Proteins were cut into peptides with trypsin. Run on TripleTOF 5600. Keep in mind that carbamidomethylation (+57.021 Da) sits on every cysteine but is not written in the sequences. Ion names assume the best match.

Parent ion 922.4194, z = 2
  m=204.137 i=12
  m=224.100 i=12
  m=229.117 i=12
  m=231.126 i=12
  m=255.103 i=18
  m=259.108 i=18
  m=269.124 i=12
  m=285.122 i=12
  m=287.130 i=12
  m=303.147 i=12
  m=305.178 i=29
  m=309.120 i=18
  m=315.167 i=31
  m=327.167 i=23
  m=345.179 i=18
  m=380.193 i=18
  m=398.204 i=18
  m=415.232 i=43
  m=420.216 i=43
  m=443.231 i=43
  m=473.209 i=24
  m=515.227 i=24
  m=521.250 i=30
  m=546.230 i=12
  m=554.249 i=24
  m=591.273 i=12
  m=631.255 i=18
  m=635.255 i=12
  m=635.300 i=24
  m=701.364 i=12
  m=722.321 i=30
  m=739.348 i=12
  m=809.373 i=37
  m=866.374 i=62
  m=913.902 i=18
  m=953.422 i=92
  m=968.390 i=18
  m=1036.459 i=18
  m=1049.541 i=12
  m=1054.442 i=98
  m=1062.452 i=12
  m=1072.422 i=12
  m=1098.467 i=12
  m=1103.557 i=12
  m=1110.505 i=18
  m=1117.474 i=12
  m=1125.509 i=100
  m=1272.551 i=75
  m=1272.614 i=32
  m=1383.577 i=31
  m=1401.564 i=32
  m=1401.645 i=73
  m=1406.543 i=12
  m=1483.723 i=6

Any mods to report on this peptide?
Modifications to report: none.

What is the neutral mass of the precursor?
Evaluating 2 × (m/z − 1.00728) gives 1842.824 Da.

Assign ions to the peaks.
m/z 204.137: y2
m/z 305.178: y3
m/z 420.216: y4
m/z 521.250: y5
m/z 635.300: y6
m/z 722.321: y7
m/z 809.373: y8
m/z 866.374: y9
m/z 953.422: y10
m/z 1125.509: y12
m/z 1272.551: y13
m/z 287.130: b3
m/z 443.231: b5
m/z 1036.459: y11-18
m/z 1383.577: y14-18
m/z 269.124: b3-18
m/z 554.249: b6-18
m/z 415.232: a5
m/z 913.902: p-17^2+
m/z 229.117: VE internal

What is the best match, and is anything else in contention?
AQSGVEFATSGSSNTDTGK, near certain

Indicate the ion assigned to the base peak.
What appears at m/z 1125.509 is y12, namely the last 12 residues (ATSGSSNTDTGK), charge 1+.

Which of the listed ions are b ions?
b3 and b5.